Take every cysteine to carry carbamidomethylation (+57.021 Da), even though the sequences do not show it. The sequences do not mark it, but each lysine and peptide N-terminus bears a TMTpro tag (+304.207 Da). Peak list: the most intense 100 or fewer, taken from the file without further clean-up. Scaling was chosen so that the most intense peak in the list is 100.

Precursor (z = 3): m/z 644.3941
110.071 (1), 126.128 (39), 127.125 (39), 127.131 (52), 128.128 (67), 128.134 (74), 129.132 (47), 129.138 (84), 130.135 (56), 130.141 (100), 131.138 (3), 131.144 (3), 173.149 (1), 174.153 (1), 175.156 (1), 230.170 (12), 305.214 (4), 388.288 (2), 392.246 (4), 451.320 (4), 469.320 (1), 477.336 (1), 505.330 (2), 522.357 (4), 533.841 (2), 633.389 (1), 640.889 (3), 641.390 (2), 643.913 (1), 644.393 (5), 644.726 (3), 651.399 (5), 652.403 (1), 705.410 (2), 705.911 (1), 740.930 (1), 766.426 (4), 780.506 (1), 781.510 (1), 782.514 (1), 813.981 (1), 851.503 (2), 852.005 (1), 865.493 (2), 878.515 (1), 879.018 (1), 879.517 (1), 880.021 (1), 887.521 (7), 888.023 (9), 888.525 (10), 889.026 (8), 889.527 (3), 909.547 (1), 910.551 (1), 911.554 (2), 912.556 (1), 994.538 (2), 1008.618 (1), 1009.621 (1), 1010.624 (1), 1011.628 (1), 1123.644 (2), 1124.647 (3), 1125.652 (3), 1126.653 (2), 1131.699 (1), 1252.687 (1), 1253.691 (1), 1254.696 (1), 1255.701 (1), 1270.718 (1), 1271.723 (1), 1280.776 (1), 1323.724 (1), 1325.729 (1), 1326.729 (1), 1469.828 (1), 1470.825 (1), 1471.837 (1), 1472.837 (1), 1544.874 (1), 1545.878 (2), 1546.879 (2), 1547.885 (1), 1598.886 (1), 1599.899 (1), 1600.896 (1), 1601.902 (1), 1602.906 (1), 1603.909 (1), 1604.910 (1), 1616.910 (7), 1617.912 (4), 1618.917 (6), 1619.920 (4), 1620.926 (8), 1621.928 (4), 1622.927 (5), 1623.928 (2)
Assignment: SIKEVDEAK
Chance of being right: 99%
PTMs: only the fixed ones
Mass error: +2.5 ppm
Intensity explained: 80%
Bond coverage: 8 of 8
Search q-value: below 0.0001
Taxon: Homo sapiens
Residues whose order the peaks leave open: none
Explained peaks: 126.128 (tag reporter), 127.125 (tag reporter), 127.131 (tag reporter), 128.128 (tag reporter), 128.134 (tag reporter), 129.132 (tag reporter), 129.138 (tag reporter), 130.135 (tag reporter), 130.141 (tag reporter), 131.138 (tag reporter), 131.144 (tag reporter), 305.214 (tag ion), 392.246 (b1), 451.320 (y1), 469.320 (b3++), 477.336 (a2), 505.330 (b2), 522.357 (y2), 533.841 (b4++), 633.389 (y3-H2O), 640.889 (b6++), 641.390 (b6++ isotope), 644.393 (prec+++), 644.726 (prec+++ isotope), 651.399 (y3), 652.403 (y3 isotope), 705.410 (b7++), 705.911 (b7++ isotope), 740.930 (b8++), 766.426 (y4), 865.493 (y5), 994.538 (y6), 1280.776 (b6)

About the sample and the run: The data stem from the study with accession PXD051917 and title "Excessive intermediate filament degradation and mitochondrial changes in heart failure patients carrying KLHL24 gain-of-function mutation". The origin of the sample is Homo sapiens. Cardiomyocytes were lysed in SDS, reduced, alkylated, digested with trypsin, labelled with TMTpro, pooled and split into 20 high-pH fractions. FFPE heart tissue was digested label-free. Both were run on nanoLC C18 with Orbitrap Exploris 480 DDA. The proteins underwent trypsin digestion. The instrument in this experiment was Orbitrap Exploris 480; ions were fragmented by HCD.